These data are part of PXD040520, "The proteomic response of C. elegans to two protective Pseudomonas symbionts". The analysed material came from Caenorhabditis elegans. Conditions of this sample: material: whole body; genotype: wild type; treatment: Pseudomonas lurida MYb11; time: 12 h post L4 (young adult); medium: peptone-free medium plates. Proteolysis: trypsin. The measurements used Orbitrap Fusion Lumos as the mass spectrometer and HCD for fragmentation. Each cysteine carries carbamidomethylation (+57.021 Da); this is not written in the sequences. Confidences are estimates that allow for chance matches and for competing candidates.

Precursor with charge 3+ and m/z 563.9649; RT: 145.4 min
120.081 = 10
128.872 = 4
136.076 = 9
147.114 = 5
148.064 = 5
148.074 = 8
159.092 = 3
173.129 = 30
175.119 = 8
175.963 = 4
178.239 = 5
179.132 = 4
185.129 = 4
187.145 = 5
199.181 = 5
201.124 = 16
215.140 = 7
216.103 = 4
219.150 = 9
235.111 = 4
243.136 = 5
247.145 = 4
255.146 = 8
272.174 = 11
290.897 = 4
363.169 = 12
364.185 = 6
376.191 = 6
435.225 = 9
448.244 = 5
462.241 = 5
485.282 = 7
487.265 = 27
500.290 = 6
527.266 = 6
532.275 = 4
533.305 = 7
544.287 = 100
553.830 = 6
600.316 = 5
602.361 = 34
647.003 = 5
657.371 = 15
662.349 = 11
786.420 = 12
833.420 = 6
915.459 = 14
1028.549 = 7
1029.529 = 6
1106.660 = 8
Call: SIYAQVLEEIGGSAPR
Confidence in the match: firm, 99%
Chemical formula: C74H120N20O25
Monoisotopic mass: 1688.8733 Da
Mass error: -0.3 ppm
Matched intensity: 63%
Neutral mass: 1688.873 Da
Fragment ions:
ion	m/z
y(6)	544.29
a(2)	173.13
y(5)	487.27
b(2)	201.12
y(7)	657.37
y(9)	915.46
YAQ internal	363.17
y(8)	786.42
y(2)	272.17
b(6)	662.35
b(4)	435.23
Imm-Y	136.08
y(2)-17	255.15
y(1)	175.12
LE-28 internal	215.14
y(10)	1028.55
b(3)	364.19
y(6)-17	527.27
YAQV internal	462.24
LE internal	243.14
YA internal	235.11